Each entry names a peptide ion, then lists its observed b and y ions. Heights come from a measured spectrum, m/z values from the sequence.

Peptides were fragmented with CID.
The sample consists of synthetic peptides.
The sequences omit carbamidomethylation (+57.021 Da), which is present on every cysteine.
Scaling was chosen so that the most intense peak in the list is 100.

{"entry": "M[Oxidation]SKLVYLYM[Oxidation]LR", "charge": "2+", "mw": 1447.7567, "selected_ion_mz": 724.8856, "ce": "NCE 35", "m_z": [235.075, 288.203, 363.170, 435.238, 476.254, 487.262, 543.804, 575.322, 581.288, 598.302, 607.852, 651.368, 711.386, 738.385, 851.470, 874.449, 973.518, 1014.533, 1086.602, 1161.568, 1214.697, 1274.652, 1301.729], "intensity": [5, 4, 10, 10, 23, 2, 3, 43, 5, 36, 35, 7, 28, 6, 12, 100, 73, 7, 53, 3, 6, 4, 3], "ann": ["b2", "y2", "b3", "y3", "b4", "y7 2+", "y8 2+", "b5", "b9 2+", "y4", "y9 2+", "y10 2+", "y5", "b6", "b7", "y6", "y7", "b8", "y8", "b9", "y9", "b10", "y10"]}

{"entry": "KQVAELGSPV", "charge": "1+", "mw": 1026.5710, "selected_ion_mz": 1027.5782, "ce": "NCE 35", "m_z": [427.266, 556.309, 669.393, 726.414, 813.446, 899.483, 910.499], "intensity": [2, 8, 19, 11, 100, 2, 5], "ann": ["b4", "b5", "b6", "b7", "b8", "y9", "b9"]}

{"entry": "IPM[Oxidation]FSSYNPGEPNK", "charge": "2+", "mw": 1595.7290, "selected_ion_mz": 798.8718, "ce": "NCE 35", "m_z": [358.180, 487.251, 503.235, 505.248, 544.273, 592.280, 641.325, 693.803, 742.330, 755.368, 842.375, 918.432, 956.418, 1005.464, 1092.496, 1239.535, 1386.599, 1450.631], "intensity": [28, 2, 3, 7, 3, 3, 38, 8, 100, 15, 3, 8, 18, 18, 28, 52, 13, 3], "ann": ["b3", "y4", "y9 2+", "b4", "y5", "b5", "y6", "y12 2+", "y13 2+", "y7", "b7", "y8", "b8", "y9", "y10", "b11", "y12", "b13"]}

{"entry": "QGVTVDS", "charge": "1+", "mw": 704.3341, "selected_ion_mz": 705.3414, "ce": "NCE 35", "m_z": [285.156, 386.203, 421.193, 485.272, 520.261, 577.283, 600.299], "intensity": [13, 30, 33, 67, 4, 7, 100], "ann": ["b3", "b4", "y4", "b5", "y5", "y6", "b6"]}

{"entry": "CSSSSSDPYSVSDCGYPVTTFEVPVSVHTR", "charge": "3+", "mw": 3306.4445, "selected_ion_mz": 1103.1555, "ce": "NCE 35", "m_z": [398.227, 413.226, 447.761, 509.166, 512.294, 585.817, 596.198, 599.326, 636.341, 686.865, 698.394, 711.225, 736.399, 784.925, 795.447, 808.278, 866.457, 894.516, 971.341, 974.983, 1023.558, 1032.496, 1058.373, 1076.012, 1125.547, 1157.442, 1169.063, 1170.627, 1244.474, 1250.594, 1271.674, 1299.121, 1356.634, 1359.500, 1372.722, 1400.150, 1443.666, 1471.790, 1487.182, 1519.531, 1530.698, 1567.174, 1568.843, 1574.214, 1576.553, 1739.616, 1935.737], "intensity": [6, 4, 2, 2, 3, 3, 5, 10, 6, 4, 3, 16, 4, 60, 100, 2, 7, 26, 18, 30, 17, 13, 17, 68, 12, 22, 26, 20, 9, 4, 13, 99, 26, 8, 7, 36, 25, 1, 24, 6, 13, 5, 11, 2, 2, 25, 6], "ann": ["y7 2+", "y3", "y8 2+", "b5", "y4", "y10 2+", "b6", "y5", "y11 2+", "y12 2+", "y6", "b7", "y13 2+", "y14 2+", "y7", "b8", "y15 2+", "y8", "b9", "y17 2+", "y9", "y18 2+", "b10", "y19 2+", "y20 2+", "b11", "y21 2+", "y10", "b12", "y22 2+", "y11", "y23 2+", "y24 2+", "b13", "y12", "y25 2+", "y26 2+", "y13", "y27 2+", "b14", "y28 2+", "b29 2+", "y14", "y29 2+", "b15", "b16", "b18"]}

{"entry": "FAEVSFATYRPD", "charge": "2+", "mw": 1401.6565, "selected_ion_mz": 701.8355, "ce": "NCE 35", "m_z": [219.113, 231.098, 348.155, 387.199, 435.211, 447.224, 528.261, 534.256, 550.262, 586.790, 592.783, 628.301, 635.317, 651.310, 681.324, 722.347, 752.361, 853.409, 869.415, 956.447, 1016.472, 1055.516, 1172.573, 1184.558], "intensity": [3, 29, 10, 21, 2, 10, 2, 7, 24, 45, 3, 2, 8, 30, 10, 29, 10, 22, 21, 39, 8, 11, 100, 4], "ann": ["b2", "y2", "b3", "y3", "y7 2+", "b4", "y9 2+", "b5", "y4", "b10 2+", "y10 2+", "y11 2+", "b11 2+", "y5", "b6", "y6", "b7", "b8", "y7", "y8", "b9", "y9", "b10", "y10"]}

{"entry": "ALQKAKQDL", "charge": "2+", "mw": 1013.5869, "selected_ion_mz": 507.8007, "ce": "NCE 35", "m_z": [185.128, 247.129, 256.663, 313.187, 351.711, 375.187, 384.740, 415.740, 441.282, 442.253, 472.282, 503.282, 512.319, 574.320, 640.414, 702.414, 768.473, 830.473, 883.500], "intensity": [16, 9, 3, 13, 2, 9, 10, 25, 8, 100, 24, 1, 6, 35, 23, 41, 12, 20, 2], "ann": ["b2", "y2", "b5 2+", "b3", "y6 2+", "y3", "b7 2+", "y7 2+", "b4", "b8 2+", "y8 2+", "y4", "b5", "y5", "b6", "y6", "b7", "y7", "b8"]}

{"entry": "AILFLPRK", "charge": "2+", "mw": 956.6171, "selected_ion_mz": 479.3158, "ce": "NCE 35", "m_z": [185.128, 298.213, 330.713, 387.255, 400.267, 406.263, 443.797, 445.281, 513.351, 558.365, 660.419, 773.503, 811.519], "intensity": [19, 13, 2, 100, 27, 2, 16, 9, 32, 4, 53, 27, 2], "ann": ["b2", "b3", "y5 2+", "y6 2+", "y3", "b7 2+", "y7 2+", "b4", "y4", "b5", "y5", "y6", "b7"]}

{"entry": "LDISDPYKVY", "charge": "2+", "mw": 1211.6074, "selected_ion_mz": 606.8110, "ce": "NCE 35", "m_z": [182.081, 229.118, 281.150, 342.202, 409.245, 429.234, 466.740, 492.755, 516.274, 544.261, 572.308, 669.361, 784.388, 804.377, 871.420, 932.472, 984.504, 1031.541, 1099.531], "intensity": [17, 7, 23, 7, 5, 6, 3, 9, 17, 28, 2, 54, 18, 10, 27, 49, 14, 100, 2], "ann": ["y1", "b2", "y2", "b3", "y3", "b4", "b8 2+", "y8 2+", "b9 2+", "b5", "y4", "y5", "y6", "b7", "y7", "b8", "y8", "b9", "y9"]}

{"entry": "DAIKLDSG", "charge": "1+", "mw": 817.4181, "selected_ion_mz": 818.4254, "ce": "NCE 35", "m_z": [300.155, 391.182, 428.250, 519.277, 541.334, 632.361, 656.361, 703.398, 743.393], "intensity": [15, 1, 18, 55, 88, 22, 100, 33, 49], "ann": ["b3", "y4", "b4", "y5", "b5", "y6", "b6", "y7", "b7"]}

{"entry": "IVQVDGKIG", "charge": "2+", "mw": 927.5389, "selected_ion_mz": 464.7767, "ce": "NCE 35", "m_z": [189.123, 213.160, 317.218, 341.218, 358.701, 370.719, 374.240, 408.235, 427.261, 440.287, 489.267, 555.314, 588.335, 612.335, 716.394, 740.430, 815.462, 853.514], "intensity": [8, 41, 5, 46, 83, 9, 17, 7, 53, 24, 37, 13, 60, 3, 100, 40, 4, 3], "ann": ["y2", "b2", "y3", "b3", "y7 2+", "b7 2+", "y4", "y8 2+", "b8 2+", "b4", "y5", "b5", "y6", "b6", "y7", "b7", "y8", "b8"]}

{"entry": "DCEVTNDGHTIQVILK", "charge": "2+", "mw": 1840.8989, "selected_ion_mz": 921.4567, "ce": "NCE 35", "m_z": [260.197, 276.065, 373.281, 405.107, 472.349, 476.303, 504.176, 514.691, 562.327, 565.214, 600.408, 605.224, 619.349, 621.756, 669.872, 685.786, 713.492, 719.266, 735.320, 783.928, 791.862, 814.540, 834.293, 848.404, 863.943, 891.315, 951.599, 1008.620, 1028.374, 1123.647, 1129.422, 1237.690, 1242.505, 1338.738, 1370.564, 1437.806, 1469.633, 1566.849, 1582.717, 1695.801], "intensity": [4, 4, 27, 25, 8, 10, 48, 6, 10, 6, 35, 12, 8, 8, 29, 29, 50, 25, 54, 33, 21, 100, 38, 35, 90, 25, 62, 88, 27, 38, 29, 38, 25, 90, 23, 19, 46, 12, 44, 19], "ann": ["y2", "b2", "y3", "b3", "y4", "y8 2+", "b4", "b9 2+", "y10 2+", "b10 2+", "y5", "b5", "y11 2+", "b11 2+", "y12 2+", "b12 2+", "y6", "b6", "b13 2+", "y14 2+", "b14 2+", "y7", "b7", "b15 2+", "y15 2+", "b8", "y8", "y9", "b9", "y10", "b10", "y11", "b11", "y12", "b12", "y13", "b13", "y14", "b14", "b15"]}

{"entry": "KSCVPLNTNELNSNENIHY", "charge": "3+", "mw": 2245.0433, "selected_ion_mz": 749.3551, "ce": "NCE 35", "m_z": [216.134, 319.140, 376.165, 432.224, 438.696, 450.734, 475.233, 495.717, 507.755, 546.267, 552.259, 572.286, 616.781, 628.819, 673.802, 675.310, 685.370, 724.326, 729.356, 781.348, 786.378, 789.353, 799.413, 850.899, 876.385, 886.416, 900.461, 907.921, 935.950, 964.463, 990.428, 1014.504, 1015.965, 1032.992, 1059.481, 1103.512, 1143.546, 1232.554, 1256.630, 1370.673], "intensity": [1, 29, 3, 6, 4, 4, 74, 7, 8, 28, 15, 26, 7, 43, 7, 18, 46, 12, 33, 12, 8, 29, 12, 49, 51, 100, 12, 11, 3, 43, 76, 10, 6, 14, 8, 22, 21, 4, 12, 4], "ann": ["b2", "y2", "b3", "y3", "y7 2+", "b8 2+", "b4", "y8 2+", "b9 2+", "y4", "y9 2+", "b5", "y10 2+", "b11 2+", "y11 2+", "y5", "b6", "y12 2+", "b13 2+", "y13 2+", "b14 2+", "y6", "b7", "b15 2+", "y7", "y15 2+", "b8", "b16 2+", "y16 2+", "b17 2+", "y8", "b9", "y17 2+", "b18 2+", "y18 2+", "y9", "b10", "y10", "b11", "b12"]}